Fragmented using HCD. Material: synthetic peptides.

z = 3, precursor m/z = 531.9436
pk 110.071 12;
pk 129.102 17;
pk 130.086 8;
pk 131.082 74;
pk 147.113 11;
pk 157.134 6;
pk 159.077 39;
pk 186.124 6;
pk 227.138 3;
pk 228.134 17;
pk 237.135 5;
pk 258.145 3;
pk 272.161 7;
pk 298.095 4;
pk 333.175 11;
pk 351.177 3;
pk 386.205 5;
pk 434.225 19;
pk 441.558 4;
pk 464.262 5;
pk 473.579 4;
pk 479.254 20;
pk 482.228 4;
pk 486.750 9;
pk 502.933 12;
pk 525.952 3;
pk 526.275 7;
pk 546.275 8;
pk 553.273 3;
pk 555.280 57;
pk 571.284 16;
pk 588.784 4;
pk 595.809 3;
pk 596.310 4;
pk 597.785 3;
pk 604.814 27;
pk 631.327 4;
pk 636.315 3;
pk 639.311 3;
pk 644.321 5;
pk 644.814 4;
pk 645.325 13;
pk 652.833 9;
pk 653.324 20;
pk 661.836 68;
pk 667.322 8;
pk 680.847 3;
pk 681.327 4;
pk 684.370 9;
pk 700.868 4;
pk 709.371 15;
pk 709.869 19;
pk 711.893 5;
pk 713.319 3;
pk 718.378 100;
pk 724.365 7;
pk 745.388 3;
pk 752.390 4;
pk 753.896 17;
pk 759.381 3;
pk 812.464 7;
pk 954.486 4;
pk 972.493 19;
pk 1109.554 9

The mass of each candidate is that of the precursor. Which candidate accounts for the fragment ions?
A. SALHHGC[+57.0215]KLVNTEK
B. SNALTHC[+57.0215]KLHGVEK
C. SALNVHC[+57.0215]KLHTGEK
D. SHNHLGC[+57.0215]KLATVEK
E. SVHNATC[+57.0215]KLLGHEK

C.

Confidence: almost certain
Ion assignments:
* 718.378 = y12(2+)
* 131.082 = a2
* 661.836 = y11(2+)
* 555.280 = y9(2+)
* 159.077 = b2
* 604.814 = y10(2+)
* 653.324 = y11-NH3(2+)
* 479.254 = y12(3+)
* 709.869 = y12-NH3(2+)
* 434.225 = y4
* 972.493 = y8
* 228.134 = internal LN
* 753.896 = y13(2+)
* 129.102 = y1-H2O
* 571.284 = y5
* 709.371 = y12-H2O(2+)
* 110.071 = immonium H
* 502.933 = y13(3+)
* 147.113 = y1
* 333.175 = y3
* 486.750 = y8(2+)
* 684.370 = y6
* 652.833 = y11-H2O(2+)
* 1109.554 = y9
* 546.275 = y9-H2O(2+)
* 130.086 = y1-NH3
* 272.161 = b3
* 812.464 = y7
* 724.365 = b13(2+)
* 386.205 = b4
* 464.262 = internal LNVH
* 237.135 = internal VH
* 596.310 = y10-H2O(2+) M+1
* 441.558 = y11(3+)
* 298.095 = internal HC[+57.0215]
* 631.327 = b11(2+)
* 954.486 = y8-H2O
* 351.177 = internal NVH
* 595.809 = y10-H2O(2+)
* 745.388 = y13-NH3(2+)
* 553.273 = y5-H2O
* 258.145 = y2-H2O